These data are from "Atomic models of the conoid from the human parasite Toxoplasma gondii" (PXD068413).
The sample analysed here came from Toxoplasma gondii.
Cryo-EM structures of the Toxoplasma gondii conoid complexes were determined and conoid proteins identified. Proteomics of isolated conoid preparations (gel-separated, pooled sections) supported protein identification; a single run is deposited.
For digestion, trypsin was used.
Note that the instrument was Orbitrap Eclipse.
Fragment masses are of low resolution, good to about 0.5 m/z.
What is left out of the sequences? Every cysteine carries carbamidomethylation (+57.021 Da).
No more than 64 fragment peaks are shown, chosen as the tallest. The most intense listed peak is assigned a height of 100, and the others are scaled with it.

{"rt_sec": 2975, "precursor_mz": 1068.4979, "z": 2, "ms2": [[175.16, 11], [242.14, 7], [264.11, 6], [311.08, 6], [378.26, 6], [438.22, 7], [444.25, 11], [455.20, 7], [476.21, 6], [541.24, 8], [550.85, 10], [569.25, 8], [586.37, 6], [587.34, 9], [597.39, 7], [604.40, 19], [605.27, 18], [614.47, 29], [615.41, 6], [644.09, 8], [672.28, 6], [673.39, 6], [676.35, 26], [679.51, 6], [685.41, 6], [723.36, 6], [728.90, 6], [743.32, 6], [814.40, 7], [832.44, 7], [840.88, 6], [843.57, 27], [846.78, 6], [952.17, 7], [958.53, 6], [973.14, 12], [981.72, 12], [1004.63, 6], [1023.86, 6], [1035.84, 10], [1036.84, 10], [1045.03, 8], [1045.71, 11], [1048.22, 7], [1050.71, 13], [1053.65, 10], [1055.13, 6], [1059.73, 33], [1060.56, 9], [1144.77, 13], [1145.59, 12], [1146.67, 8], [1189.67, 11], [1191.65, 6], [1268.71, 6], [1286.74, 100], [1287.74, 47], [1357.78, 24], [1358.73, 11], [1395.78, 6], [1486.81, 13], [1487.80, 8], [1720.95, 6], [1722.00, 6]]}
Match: SSPGSSFEAPGSSDSAAPLTQR
Posterior probability: 0.99
Theoretical neutral mass: 2134.9767 Da
Bonds covered: 12 of 21
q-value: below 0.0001
Taxon: Toxoplasma gondii
Order not fixed by the main ion series: P3-S5, S6-F7, S15-A16, P18-R22
Interpreted peaks: 175.16 b2 or y1; 311.08 b4-H2O; 586.37 y12-H2O^2; 597.39 y5-NH3; 614.47 y5; 615.41 y5+i; 644.09 y13^2; 679.51 y14^2; 685.41 y6; 832.44 b9-H2O; 843.57 y8; 958.53 y9; 981.72 y20^2; 1004.63 b11; 1045.71 y10; 1059.73 parent-H2O^2; 1189.67 y12; 1268.71 y13-H2O; 1286.74 y13; 1287.74 y13+i; 1357.78 y14; 1358.73 y14+i; 1486.81 y15; 1487.80 y15+i; 1720.95 y17; 1722.00 y17+i